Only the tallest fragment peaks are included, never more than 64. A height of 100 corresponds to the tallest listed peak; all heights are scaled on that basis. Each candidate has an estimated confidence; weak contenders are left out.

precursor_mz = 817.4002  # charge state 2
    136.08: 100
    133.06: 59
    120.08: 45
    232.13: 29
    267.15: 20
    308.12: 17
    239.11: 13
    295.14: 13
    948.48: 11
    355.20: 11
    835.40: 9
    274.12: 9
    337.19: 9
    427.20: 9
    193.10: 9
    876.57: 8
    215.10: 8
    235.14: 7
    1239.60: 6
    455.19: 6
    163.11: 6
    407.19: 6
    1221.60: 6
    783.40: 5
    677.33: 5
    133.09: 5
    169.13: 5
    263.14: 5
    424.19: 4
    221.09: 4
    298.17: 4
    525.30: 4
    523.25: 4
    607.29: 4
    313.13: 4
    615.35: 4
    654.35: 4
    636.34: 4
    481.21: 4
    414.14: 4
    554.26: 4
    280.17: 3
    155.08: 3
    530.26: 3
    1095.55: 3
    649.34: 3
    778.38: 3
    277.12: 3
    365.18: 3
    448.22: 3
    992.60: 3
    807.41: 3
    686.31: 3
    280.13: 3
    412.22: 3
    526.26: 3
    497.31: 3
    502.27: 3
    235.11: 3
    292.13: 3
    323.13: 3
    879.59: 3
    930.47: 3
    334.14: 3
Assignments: [(133.06, "y_1"), (232.13, "y_2"), (686.31, "y_6"), (295.14, "b_2"), (424.19, "b_3"), (481.21, "b_4"), (677.33, "b_6"), (778.38, "b_7"), (835.40, "b_8"), (948.48, "b_9"), (1095.55, "b_10"), (1239.60, "b_12"), (215.10, "y_2-17"), (930.47, "b_9-18"), (1221.60, "b_12-18"), (267.15, "a_2"), (649.34, "a_6"), (807.41, "a_8"), (155.08, "GP internal"), (193.10, "GY-28 internal"), (221.09, "GY internal"), (235.11, "FS internal"), (235.14, "YV-28 internal"), (263.14, "YV internal"), (274.12, "FSG-18 internal"), (277.12, "FE internal"), (280.17, "PVT-18 internal"), (292.13, "FSG internal"), (298.17, "PVT internal"), (308.12, "SGY internal"), (334.14, "FEG internal"), (355.20, "GPVT internal"), (407.19, "SGYV internal"), (455.19, "FSGY internal"), (615.35, "PVTGIF internal"), (120.08, "imm(F)"), (136.08, "imm(Y)")]
Plausible peptides:
1) FFEGPVTGIFSGYVN, probability 99%
Mass error: +2.1 ppm; Share of listed intensity explained: 78%; Cleavages seen: 11 of 14; Protein: Exportin-2 (CSE1L, P55060)

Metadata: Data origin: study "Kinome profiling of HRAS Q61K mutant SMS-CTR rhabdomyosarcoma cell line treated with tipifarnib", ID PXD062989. Sample organism: Homo sapiens. Sample details: strain: SMS-CTR; material: rhabdomyosarcoma cell line; genotype: HRAS Q61K mutant; extract: multiplexed kinase inhibitor bead enrichment. Digestion: trypsin. The instrument in this experiment was Q Exactive HF; ions were fragmented by HCD.